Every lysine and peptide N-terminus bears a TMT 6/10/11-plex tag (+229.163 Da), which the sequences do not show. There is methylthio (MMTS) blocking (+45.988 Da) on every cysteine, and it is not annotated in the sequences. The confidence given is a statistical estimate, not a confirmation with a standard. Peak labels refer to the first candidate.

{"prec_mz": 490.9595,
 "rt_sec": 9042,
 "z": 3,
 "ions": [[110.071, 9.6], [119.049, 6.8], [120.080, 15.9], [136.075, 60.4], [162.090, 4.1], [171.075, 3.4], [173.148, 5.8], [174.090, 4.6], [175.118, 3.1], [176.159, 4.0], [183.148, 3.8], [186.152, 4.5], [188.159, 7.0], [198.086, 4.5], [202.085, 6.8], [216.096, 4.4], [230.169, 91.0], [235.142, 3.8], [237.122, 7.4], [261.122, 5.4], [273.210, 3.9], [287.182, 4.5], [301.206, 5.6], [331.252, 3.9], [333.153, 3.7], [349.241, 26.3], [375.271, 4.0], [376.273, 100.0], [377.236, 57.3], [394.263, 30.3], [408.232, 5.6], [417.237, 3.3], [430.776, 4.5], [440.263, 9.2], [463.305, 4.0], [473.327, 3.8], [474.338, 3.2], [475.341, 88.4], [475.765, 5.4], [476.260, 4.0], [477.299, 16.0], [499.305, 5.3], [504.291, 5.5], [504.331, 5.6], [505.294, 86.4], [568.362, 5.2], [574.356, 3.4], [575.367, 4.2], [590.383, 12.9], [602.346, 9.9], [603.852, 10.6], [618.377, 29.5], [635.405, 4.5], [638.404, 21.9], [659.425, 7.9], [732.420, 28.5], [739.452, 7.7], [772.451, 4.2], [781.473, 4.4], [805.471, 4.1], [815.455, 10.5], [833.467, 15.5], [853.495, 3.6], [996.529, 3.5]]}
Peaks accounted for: 120.08 F immonium, 136.08 Y immonium, 198.09 internal NT-18, 216.10 internal NT, 230.17 whole tag, 349.24 a1, 376.27 y1, 377.24 b1, 475.34 y2, 477.30 a2, 505.29 b2, 590.38 a3, 618.38 b3, 638.40 y3, 732.42 b4, 739.45 y4, 805.47 a5, 815.46 b5-18, 833.47 b5, 853.50 y5, 996.53 b6
Candidate: FQINTYVK
Estimated probability: 0.99
Monoisotopic mass: 1469.8648 Da | Backbone bonds with an ion: 7 of 7 | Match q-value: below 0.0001 | Protein: Lysosome membrane protein 2 (Scarb2, P27615) | Protein positions: 383-390 | Order not fixed by the main ion series: none

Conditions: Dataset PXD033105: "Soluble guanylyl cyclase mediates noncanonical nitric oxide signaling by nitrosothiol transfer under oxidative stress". The study covers Mus musculus and Rattus norvegicus. Protease for the digest: trypsin. Instrument: Q Exactive HF.